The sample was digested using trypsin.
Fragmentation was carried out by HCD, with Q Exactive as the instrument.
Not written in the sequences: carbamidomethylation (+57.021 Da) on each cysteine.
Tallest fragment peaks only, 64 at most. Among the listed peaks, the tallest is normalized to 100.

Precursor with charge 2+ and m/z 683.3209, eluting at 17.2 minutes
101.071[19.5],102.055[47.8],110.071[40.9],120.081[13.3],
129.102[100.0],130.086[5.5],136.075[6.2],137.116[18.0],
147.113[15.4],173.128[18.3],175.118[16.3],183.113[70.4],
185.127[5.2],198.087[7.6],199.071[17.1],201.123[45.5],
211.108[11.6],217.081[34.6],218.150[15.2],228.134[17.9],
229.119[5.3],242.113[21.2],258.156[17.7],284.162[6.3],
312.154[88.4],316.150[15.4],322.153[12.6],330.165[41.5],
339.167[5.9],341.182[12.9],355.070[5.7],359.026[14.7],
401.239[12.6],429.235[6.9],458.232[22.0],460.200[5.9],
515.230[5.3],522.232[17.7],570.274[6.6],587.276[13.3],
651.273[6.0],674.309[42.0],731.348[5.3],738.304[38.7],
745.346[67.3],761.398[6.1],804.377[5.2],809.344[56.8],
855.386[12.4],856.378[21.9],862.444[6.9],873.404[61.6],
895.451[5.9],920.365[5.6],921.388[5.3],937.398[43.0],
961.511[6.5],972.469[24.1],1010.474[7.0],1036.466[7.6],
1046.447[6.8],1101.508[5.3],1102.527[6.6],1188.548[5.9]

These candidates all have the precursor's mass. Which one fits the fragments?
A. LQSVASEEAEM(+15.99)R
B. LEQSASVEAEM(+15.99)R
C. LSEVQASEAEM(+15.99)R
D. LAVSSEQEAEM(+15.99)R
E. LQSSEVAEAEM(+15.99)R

C - LSEVQASEAEM(+15.99)R. Compare the matched b and y ions: 4 for A, 5 for B, 11 for C, 5 for D and 4 for E.

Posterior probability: 0.99
Explained peaks: y(1) (175.12), y(2) (322.15), y(4) (522.23), y(5) (651.27), y(6) (738.30), y(7) (809.34), y(8) (937.40), y(9) (1036.47), b(2) (201.12), b(3) (330.17), b(4) (429.24), y(2)-64 (258.16), y(4)-64 (458.23), y(5)-64 (587.28), y(7)-64 (745.35), y(8)-64 (873.40), y(8)-18^2+ (460.20), y(9)-64 (972.47), y(10)-64 (1101.51), y(11)-64 (1188.55), b(2)-18 (183.11), b(3)-18 (312.15), a(2) (173.13), a(4) (401.24), p-18^2+ (674.31), int. SEV (316.15), Imm-Q (101.07), Imm-E (102.06)